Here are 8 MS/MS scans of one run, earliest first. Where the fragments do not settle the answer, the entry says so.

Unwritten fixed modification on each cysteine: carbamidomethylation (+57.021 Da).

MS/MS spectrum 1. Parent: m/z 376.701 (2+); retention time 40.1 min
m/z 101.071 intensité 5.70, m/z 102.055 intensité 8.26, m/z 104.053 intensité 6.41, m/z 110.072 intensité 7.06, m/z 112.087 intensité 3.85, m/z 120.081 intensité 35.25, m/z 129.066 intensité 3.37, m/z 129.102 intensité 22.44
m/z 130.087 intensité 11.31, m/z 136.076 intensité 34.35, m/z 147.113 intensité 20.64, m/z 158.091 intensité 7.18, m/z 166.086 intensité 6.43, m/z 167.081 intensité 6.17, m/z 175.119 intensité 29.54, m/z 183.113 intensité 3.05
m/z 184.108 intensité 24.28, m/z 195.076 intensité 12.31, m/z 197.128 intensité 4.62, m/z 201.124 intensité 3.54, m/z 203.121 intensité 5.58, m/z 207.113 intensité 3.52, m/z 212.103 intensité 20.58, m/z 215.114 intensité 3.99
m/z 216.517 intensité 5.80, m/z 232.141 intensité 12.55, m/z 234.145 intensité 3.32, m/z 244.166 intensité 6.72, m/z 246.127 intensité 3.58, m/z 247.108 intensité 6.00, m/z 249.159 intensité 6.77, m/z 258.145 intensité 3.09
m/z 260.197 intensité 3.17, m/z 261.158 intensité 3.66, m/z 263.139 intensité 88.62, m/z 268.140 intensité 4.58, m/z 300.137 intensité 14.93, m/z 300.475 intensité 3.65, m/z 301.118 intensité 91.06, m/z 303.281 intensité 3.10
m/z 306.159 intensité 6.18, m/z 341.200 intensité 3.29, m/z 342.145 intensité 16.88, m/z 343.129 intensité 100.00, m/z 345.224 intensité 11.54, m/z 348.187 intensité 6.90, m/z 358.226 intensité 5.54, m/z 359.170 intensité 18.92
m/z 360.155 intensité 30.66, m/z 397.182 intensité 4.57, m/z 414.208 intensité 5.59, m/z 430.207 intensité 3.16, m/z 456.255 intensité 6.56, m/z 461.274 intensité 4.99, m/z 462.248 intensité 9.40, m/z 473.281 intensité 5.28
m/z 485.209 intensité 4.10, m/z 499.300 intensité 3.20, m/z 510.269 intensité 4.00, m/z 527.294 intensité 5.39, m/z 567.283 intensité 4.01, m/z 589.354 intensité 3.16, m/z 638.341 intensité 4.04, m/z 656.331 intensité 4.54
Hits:
1) GSFLSNK: highly likely
Monoisotopic mass: 751.3865 Da
Intensity explained: 13%
Residues the ladder does not order: G1-F3
Matched peaks:
immonium F	120.081
y1-H2O	129.102
y1	147.113
y1-NH3	130.087
y3	348.187
y4	461.274
y2	261.158

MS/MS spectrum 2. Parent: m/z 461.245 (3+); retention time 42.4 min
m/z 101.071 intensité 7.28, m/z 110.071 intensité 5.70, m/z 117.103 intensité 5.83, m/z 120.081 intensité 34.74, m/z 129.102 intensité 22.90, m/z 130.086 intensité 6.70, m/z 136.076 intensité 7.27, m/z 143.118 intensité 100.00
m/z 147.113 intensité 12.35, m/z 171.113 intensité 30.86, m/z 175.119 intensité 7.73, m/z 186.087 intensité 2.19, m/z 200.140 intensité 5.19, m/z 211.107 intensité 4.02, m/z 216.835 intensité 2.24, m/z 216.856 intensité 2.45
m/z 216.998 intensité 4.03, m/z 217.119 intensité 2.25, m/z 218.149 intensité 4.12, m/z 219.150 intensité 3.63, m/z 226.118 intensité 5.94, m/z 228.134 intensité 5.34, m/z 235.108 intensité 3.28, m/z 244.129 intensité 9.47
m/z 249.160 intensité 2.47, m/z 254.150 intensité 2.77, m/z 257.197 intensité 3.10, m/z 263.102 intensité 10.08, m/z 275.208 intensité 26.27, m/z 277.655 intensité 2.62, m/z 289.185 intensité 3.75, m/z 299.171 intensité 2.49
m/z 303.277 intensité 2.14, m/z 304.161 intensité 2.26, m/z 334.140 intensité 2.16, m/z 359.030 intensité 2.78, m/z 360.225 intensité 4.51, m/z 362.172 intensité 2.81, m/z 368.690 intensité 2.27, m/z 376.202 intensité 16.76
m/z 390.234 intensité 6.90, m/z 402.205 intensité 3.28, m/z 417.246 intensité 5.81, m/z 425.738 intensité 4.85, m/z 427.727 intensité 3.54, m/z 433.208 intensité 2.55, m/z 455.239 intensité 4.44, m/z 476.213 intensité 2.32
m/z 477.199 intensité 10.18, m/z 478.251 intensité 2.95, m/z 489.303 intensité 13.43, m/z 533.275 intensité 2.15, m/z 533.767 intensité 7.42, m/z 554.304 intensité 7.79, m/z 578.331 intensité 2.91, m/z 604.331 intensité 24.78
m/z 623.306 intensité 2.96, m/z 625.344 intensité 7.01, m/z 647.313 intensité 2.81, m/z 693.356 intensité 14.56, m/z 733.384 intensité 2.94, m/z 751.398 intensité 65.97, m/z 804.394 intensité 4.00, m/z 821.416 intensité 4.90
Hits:
1) QGLQTTQAHLER: highly likely
Monoisotopic mass: 1380.7110 Da
Intensity explained: 12%
Protein match: GTPase-activating protein and VPS9 domain-containing protein 1 (GAPVD1, Q14C86)
Taxon: Homo sapiens
Residues the ladder does not order: Q1-G2, T6-Q7
Matched peaks:
y4	554.304
y1	175.119
y9-NH3^2	533.767
a1	101.071
y5	625.344
y3	417.246
immonium H	110.071
parent-H2O^3	455.239
y7^2	427.727
y8^2	478.251
y4^2	277.655
b3	299.171
y6-NH3^2	368.690
y2	304.161
b2	186.087
y9-H2O^2	533.275
Further peaks fit a co-eluting peptide: AVFDVDKK (2+, m/z 461.26): y1 147.113, b2 171.113, y2 275.208, y3 390.234, b4 433.208, y4 489.303, y5 604.331, y6 751.398

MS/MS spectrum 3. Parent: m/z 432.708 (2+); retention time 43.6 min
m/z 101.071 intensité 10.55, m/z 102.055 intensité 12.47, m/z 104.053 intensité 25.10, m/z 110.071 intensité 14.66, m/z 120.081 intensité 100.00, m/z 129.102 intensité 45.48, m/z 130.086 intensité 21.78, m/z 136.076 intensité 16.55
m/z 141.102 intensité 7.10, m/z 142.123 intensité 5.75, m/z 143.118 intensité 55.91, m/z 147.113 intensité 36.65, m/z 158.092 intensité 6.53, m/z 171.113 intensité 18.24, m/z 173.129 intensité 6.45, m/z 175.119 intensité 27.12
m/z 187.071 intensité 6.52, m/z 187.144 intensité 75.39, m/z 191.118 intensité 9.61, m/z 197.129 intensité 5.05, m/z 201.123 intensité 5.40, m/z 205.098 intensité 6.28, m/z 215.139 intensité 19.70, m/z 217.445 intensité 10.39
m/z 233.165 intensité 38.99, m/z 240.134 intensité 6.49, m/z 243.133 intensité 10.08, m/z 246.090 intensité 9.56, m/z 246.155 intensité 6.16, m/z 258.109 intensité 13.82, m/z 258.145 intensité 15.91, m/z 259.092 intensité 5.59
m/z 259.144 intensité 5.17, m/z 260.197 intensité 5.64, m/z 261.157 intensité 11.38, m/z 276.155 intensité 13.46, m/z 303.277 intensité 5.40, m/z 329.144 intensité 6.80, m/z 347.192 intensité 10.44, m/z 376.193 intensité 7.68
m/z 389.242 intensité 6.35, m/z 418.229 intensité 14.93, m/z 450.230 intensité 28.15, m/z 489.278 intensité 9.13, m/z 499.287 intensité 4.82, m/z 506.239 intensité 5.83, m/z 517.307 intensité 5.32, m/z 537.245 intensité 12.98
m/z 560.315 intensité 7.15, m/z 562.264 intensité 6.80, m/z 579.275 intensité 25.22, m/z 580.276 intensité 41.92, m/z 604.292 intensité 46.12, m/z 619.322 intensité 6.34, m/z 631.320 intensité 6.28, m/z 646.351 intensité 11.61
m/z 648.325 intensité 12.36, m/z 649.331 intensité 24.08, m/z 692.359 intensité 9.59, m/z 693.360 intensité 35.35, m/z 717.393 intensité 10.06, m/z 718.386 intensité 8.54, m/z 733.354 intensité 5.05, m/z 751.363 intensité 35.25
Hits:
1) MNINMNK: highly likely
Monoisotopic mass: 863.3993 Da
Intensity explained: 15%
Protein match: Protein N-lysine methyltransferase METTL21D (VCPKMT, Q9H867)
Taxon: Homo sapiens
Residues the ladder does not order: M1-N2, N4-M5
Matched peaks:
y1-H2O	129.102
y1	147.113
immonium M	104.053
y1-NH3	130.086
y2	261.157
b2	246.090
y5	619.322
y4	506.239

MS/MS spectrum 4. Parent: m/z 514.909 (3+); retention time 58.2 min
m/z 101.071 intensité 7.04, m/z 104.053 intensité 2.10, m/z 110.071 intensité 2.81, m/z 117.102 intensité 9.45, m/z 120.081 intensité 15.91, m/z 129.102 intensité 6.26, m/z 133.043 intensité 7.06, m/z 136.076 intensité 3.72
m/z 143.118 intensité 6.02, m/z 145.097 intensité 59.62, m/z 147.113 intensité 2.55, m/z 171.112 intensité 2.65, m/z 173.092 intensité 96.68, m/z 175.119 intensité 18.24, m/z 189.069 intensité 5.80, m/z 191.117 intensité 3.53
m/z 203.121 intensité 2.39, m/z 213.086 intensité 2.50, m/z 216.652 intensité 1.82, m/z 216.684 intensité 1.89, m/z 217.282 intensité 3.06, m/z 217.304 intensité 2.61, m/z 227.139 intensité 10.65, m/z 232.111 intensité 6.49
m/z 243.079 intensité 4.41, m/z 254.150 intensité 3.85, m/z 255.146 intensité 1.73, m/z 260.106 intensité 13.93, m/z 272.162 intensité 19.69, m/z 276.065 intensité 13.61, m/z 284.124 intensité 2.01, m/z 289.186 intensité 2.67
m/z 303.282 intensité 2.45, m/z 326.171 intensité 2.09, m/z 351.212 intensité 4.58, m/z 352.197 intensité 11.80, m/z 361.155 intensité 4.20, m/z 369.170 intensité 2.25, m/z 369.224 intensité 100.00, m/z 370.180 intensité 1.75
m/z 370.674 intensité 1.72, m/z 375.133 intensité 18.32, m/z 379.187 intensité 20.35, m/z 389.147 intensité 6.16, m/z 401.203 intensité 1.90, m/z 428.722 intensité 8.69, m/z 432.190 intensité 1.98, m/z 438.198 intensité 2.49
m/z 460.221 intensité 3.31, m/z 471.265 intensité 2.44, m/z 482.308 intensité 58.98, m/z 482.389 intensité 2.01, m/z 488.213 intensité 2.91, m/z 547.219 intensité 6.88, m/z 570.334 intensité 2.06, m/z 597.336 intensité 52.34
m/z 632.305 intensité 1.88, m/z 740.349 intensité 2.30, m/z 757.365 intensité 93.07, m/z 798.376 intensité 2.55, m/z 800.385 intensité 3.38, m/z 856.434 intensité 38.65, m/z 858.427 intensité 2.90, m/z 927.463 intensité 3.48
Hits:
1) FADQQHMDVGPAAR: about even
Matched peaks:
y1	175.119
immonium F	120.081
immonium Q	101.071
a2	191.117
immonium H	110.071
y5	471.265
immonium M	104.053
y6	570.334
Further peaks fit a co-eluting peptide: TAVCDIPPR (2+, m/z 514.76): b2 173.092, b3 272.162, y3 369.224, b4 432.190, y4 482.308, b5 547.219, y5 597.336, y6 757.365, y7 856.434

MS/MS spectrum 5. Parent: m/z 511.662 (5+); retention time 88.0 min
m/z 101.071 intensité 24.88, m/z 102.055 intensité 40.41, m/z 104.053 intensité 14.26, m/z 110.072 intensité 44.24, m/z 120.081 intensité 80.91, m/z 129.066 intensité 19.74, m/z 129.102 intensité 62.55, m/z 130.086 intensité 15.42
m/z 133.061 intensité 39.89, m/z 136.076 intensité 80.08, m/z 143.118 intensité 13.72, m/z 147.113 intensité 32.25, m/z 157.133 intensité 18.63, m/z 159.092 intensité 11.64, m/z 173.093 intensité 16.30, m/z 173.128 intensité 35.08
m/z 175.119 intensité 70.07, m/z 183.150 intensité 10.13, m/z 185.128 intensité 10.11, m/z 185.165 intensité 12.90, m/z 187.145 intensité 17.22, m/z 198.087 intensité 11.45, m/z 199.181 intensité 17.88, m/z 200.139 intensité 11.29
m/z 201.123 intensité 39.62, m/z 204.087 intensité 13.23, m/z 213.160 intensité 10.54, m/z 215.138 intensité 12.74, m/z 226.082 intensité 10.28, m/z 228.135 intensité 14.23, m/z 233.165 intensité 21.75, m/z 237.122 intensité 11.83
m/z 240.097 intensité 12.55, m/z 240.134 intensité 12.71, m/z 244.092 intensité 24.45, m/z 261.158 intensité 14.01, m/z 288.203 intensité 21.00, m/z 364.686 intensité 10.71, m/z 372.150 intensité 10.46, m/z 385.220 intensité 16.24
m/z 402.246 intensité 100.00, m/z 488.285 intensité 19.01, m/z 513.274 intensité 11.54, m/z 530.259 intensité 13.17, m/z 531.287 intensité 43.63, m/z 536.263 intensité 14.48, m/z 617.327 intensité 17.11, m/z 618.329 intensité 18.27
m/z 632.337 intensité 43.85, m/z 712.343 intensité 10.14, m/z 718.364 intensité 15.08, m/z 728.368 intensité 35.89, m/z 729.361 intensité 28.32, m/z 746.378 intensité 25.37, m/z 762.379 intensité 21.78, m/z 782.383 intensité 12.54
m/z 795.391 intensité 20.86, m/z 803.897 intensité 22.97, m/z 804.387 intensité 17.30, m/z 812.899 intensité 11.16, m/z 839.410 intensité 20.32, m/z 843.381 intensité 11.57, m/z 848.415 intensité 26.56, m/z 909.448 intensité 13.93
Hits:
1) DQQQKPLYHHFTTAINTENIR: almost certain
Monoisotopic mass: 2553.2724 Da
Intensity explained: 61%
Protein match: Guanine nucleotide-binding protein subunit alpha-13 (GNA13, Q14344)
Taxon: Homo sapiens
Residues the ladder does not order: D1-Q2, Q4-T12
Matched peaks:
y3	402.246
immonium F	120.081
immonium Y	136.076
y1	175.119
immonium H	110.072
y5	632.337
y4	531.287
immonium E	102.055
y6-H2O	728.368
y6-NH3	729.361
b14^2	848.415
y6	746.378
immonium Q	101.071
b2	244.092
b13-H2O^2	803.897
b12^2	762.379
y2	288.203
PLYHHF internal	795.391
b14-H2O^2	839.410
AI-CO internal	157.133
b13-NH3^2	804.387
TA internal	173.093
y3-NH3	385.220
IN internal	228.135
y4-H2O	513.274
IN-CO internal	200.139
b13^2	812.899
y6-H2O^2	364.686
b3	372.150
b2-H2O	226.082
AI internal	185.128

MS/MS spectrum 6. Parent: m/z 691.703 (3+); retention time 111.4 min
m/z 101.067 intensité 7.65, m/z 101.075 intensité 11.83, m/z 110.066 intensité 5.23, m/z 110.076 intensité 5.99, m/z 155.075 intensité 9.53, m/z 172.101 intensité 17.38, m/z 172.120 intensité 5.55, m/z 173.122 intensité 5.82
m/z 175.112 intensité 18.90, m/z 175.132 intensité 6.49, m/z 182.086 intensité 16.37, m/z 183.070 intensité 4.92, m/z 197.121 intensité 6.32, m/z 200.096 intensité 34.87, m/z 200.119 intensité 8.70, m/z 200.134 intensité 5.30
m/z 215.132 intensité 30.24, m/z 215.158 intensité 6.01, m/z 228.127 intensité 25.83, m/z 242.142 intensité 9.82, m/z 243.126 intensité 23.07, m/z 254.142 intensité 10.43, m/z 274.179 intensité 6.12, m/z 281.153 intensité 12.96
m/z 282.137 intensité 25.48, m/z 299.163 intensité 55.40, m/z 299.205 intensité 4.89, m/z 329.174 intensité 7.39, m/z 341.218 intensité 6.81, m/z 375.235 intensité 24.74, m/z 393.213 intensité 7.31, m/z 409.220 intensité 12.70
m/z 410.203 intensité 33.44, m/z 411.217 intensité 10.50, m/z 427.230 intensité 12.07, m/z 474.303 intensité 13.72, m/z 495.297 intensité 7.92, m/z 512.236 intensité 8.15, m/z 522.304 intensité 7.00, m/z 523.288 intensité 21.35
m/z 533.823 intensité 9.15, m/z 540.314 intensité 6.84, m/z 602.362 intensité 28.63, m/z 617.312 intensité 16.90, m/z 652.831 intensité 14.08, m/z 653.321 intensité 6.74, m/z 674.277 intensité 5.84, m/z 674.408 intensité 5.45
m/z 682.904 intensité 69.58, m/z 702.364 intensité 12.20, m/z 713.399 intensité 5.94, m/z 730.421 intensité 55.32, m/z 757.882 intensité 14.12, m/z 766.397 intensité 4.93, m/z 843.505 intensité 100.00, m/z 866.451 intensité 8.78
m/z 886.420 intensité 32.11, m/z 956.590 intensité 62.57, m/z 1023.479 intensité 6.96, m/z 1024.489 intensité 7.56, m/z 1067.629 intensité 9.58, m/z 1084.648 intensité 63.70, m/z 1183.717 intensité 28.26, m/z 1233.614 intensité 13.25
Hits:
1) EIVSLQVAPLHPCQQPTR: highly likely
Monoisotopic mass: 2072.0837 Da
Intensity explained: 11%
Protein match: F-box only protein 41 (FBXO41, Q8TF61)
Taxon: Homo sapiens
Residues the ladder does not order: E1-V3, S4-L5, P9-L10, P12-R18
Matched peaks:
y7	886.420
y10^2	617.312
y13-NH3^2	757.882
y11^2	652.831
y10	1233.614
y12^2	702.364
y15^2	866.451
y8 iso1	1024.489
y8	1023.479
y13^2	766.397
Further peaks fit a co-eluting peptide: QAVQILQQVTVR (2+, m/z 691.91): y3 375.235, b4 427.230, y4 474.303, b5 540.314, y5 602.362, y6 730.421, y7 843.505, y8 956.590, y9 1084.648, y10 1183.717

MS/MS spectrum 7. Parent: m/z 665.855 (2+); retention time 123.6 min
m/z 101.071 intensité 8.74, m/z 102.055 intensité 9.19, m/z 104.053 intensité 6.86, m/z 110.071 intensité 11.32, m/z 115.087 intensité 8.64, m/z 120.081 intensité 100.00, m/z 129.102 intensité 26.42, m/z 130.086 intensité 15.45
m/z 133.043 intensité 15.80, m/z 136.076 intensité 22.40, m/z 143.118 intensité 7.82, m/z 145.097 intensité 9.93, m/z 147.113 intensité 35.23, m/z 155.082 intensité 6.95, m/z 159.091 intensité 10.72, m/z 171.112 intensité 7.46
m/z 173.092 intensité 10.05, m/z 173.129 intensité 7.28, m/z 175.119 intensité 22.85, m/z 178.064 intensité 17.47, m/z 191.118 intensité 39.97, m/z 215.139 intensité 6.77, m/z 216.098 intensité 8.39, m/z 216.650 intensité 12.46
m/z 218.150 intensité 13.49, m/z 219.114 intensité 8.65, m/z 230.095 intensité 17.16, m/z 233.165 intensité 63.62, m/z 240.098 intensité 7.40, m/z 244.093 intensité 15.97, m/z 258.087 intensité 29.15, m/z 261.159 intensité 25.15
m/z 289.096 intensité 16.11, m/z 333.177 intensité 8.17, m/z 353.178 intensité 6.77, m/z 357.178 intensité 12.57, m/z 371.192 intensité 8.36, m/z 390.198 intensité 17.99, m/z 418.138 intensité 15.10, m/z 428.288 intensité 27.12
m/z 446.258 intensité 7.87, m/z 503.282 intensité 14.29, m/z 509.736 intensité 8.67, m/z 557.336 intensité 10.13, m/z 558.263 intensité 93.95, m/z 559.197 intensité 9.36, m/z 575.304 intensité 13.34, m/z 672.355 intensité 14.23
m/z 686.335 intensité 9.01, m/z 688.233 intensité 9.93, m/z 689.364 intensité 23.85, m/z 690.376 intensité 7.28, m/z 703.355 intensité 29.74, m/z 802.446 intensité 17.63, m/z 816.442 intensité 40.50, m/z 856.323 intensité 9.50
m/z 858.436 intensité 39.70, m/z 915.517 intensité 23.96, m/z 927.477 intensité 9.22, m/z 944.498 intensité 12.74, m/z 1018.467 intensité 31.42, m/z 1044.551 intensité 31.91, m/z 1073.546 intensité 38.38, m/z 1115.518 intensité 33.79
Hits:
1) ATNELIWLNEK: highly likely
Monoisotopic mass: 1329.6929 Da
Intensity explained: 16%
Protein match: Dystonin (DST, Q03001)
Taxon: Homo sapiens
Residues the ladder does not order: A1-T2, N3-L5, N9-E10
Matched peaks:
y1	147.113
y1-H2O	129.102
y5	689.364
y3	390.198
y6	802.446
y1-NH3	130.086
y4	503.282
immonium W	159.091
b2	173.092
a2	145.097
immonium E	102.055
b2-H2O	155.082

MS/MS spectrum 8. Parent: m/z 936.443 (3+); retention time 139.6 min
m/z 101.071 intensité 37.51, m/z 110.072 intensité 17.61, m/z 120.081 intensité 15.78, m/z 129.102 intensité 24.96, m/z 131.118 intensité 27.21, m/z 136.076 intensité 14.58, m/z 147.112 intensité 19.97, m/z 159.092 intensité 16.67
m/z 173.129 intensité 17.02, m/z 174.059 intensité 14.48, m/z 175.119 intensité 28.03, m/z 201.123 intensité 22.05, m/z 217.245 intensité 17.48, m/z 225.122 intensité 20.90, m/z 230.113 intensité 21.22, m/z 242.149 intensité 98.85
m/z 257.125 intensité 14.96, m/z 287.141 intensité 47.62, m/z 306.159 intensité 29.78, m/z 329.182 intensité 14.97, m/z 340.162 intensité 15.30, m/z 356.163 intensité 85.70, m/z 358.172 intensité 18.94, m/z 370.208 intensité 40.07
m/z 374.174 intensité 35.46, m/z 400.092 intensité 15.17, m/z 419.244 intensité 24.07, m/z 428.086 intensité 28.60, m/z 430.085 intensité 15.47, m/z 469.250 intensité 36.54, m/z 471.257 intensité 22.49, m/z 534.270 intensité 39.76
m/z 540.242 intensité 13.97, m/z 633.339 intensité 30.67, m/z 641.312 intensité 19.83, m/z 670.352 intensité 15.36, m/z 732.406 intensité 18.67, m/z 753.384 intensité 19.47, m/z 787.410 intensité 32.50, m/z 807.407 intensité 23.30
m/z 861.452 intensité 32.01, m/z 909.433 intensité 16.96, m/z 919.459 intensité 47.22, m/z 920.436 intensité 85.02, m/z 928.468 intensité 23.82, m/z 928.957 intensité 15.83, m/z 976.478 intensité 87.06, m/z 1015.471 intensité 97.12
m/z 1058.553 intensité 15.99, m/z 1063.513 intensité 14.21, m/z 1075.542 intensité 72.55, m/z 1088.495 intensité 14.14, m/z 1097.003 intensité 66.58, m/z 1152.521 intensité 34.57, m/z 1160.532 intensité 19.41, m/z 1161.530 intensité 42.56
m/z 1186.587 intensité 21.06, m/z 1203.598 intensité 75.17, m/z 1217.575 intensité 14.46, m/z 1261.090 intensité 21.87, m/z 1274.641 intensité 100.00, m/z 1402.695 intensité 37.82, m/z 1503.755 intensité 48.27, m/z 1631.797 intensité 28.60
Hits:
1) (+42.01)-MLSLQYPDVYRDETAVQDYHGHK: highly likely
Monoisotopic mass: 2806.3021 Da
Intensity explained: 30%
Protein match: Prolyl endopeptidase (PREP, P48147)
Taxon: Homo sapiens
Residues the ladder does not order: L4-Q5, P7-D8, V9-D18, Y19-H22
Matched peaks:
y17^2	1015.471
b3-H2O	356.163
y18^2	1097.003
b2	287.141
immonium Q	101.071
b4-H2O	469.250
b3	374.174
y19-NH3^2	1152.521
y1-H2O	129.102
y21^2	1261.090
y1	147.112
y5	641.312
immonium H	110.072
y15^2	909.433
SLQ internal	329.182
immonium Y	136.076
b1	174.059
y20^2	1217.575
y18-NH3^2	1088.495
Further peaks fit a co-eluting peptide: LQQTQAQVDEVVDIMR (2+, m/z 936.98): y1 175.119, b2 242.149, y2 306.159, b3 370.208, y3 419.244, b4 471.257, y4 534.270, y5 633.339, b6 670.352, y6 732.406, y7 861.452, y8 976.478, y9 1075.542, y10 1203.598, y11 1274.641, y12 1402.695, y13 1503.755, y14 1631.797

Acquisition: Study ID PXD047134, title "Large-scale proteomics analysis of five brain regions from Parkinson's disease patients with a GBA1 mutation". Sample origin: Homo sapiens. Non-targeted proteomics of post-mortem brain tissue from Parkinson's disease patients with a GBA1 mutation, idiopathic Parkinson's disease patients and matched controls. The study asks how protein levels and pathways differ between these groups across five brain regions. Enzyme: trypsin. Run on Q Exactive HF, fragmented with HCD.